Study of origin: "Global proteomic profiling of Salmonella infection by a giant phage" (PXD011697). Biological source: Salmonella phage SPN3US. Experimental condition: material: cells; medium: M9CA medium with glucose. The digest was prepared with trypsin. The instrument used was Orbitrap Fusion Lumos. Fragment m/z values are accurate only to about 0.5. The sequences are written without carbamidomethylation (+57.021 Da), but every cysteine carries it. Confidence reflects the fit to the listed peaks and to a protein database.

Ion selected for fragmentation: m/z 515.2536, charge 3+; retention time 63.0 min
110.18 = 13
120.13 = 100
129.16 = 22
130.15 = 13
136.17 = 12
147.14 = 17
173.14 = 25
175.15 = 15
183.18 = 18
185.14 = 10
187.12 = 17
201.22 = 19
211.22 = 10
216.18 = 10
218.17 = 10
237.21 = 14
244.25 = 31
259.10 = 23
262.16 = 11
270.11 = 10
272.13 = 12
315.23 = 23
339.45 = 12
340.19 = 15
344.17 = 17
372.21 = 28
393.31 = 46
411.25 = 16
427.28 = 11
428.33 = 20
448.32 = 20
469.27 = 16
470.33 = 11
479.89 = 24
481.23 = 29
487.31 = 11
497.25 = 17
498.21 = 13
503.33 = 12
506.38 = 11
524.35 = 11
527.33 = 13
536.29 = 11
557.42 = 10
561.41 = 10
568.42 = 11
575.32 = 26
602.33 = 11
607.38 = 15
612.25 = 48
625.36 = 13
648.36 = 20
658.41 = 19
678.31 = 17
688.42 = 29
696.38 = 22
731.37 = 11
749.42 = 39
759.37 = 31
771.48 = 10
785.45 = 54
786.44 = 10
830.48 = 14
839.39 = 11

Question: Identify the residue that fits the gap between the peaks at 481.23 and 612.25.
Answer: The gap comes to 131.02. The residue that fits is methionine (M), residue mass 131.04.

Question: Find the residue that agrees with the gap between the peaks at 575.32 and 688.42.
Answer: The step is 113.10; leucine or isoleucine (L/I) has residue mass 113.08 and matches it.

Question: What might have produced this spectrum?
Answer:
* VHDEMFPLEEVAK: 0.99

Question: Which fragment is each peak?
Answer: {"imm. H": 110.18, "imm. F": 120.13, "y(1)-H2O": 129.16, "y(1)": 147.14, "y(2)": 218.17, "b(2)": 237.21, "y(7)++": 393.31, "b(4)": 481.23, "y(5)": 575.32, "b(5)": 612.25, "y(6)": 688.42, "b(6)": 759.37, "y(7)": 785.45, "y(7) M+1": 786.44}

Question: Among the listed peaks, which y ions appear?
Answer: y1, y2, y5, y6 and y7.